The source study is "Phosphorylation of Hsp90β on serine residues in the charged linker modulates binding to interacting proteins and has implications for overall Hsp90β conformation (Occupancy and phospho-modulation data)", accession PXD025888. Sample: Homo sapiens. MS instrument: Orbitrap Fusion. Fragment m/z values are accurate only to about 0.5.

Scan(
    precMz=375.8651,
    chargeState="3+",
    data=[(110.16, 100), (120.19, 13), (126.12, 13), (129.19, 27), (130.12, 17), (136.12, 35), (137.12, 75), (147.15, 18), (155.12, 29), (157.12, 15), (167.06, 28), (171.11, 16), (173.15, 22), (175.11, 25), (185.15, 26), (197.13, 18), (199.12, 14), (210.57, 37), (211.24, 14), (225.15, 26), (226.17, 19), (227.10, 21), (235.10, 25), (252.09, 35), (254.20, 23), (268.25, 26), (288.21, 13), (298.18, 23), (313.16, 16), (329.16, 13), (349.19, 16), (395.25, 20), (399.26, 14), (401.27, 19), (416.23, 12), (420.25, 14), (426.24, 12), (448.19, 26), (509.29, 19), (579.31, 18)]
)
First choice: QSLSHM(ox)LSAK(+8) (99%)
Modifications: oxidation on M6 and a heavy SILAC label on K10
Elemental formula: C40[13C]6H80N12[15N]2O16S
Precursor mass error: -0.4 ppm
Bond coverage: 5 of 9
From protein: Coatomer subunit beta (COPB1, P53618)
Neutral mass: 1124.573 Da
Order not fixed by the main ion series: Q1-L3, H5-M6, S8-A9
Labelled peaks: 155.12 y1, 313.16 y3, 426.24 y4, 329.16 b3, 416.23 b4, 137.12 y1-H2O, 399.26 y7++ or b4-NH3, 110.16 immonium H